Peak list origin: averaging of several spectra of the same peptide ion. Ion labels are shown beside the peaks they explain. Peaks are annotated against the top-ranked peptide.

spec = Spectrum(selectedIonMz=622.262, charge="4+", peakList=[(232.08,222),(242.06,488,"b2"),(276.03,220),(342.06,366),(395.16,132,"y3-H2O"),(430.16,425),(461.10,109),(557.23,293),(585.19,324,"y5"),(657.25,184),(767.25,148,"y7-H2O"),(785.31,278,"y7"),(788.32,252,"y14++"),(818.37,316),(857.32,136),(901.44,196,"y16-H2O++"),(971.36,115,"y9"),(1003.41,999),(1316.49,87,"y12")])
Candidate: KLAEQPEDC[+57.0215]VDDDDAEAGDEHK, probable
Theoretical neutral mass: 2485.0187 Da

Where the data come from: The sample is from Zea mays. Fragmentation used: HCD. Fragment masses are of low resolution, good to about 0.5 m/z.